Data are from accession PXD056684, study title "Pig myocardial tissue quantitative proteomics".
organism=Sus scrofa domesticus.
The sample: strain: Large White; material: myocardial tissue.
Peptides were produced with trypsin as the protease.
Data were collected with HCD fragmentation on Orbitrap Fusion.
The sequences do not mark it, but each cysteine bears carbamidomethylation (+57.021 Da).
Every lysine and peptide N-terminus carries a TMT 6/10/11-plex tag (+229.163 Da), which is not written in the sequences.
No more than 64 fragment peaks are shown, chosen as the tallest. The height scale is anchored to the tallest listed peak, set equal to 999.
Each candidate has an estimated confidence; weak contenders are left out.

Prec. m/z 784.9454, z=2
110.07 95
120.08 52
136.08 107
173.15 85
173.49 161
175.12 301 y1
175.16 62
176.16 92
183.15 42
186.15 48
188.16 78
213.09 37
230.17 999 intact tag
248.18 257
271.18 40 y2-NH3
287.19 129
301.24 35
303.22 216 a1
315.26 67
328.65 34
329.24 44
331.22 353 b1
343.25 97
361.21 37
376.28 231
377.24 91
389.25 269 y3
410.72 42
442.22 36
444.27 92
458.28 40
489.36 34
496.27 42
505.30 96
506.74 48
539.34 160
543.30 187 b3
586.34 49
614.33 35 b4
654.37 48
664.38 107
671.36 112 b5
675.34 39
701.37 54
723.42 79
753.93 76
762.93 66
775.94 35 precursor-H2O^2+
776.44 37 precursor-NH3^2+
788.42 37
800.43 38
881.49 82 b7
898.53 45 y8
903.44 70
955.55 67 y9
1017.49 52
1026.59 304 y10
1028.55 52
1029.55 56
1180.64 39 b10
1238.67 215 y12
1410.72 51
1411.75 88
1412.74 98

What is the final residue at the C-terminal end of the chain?
Arginine, symbol R.

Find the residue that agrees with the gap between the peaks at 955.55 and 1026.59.
Spacing 71.04 -> alanine (A), residue mass 71.04.

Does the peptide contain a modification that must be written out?
None.

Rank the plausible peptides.
- TPDAGPILADTLR - almost certain
Probable co-eluting peptide: LGADDVIDYK, 2+, precursor 783.94. Ions: y1 at 376.28; y2 at 539.34; b4 at 586.34; y3 at 654.37; b5 at 701.37; b6 at 800.43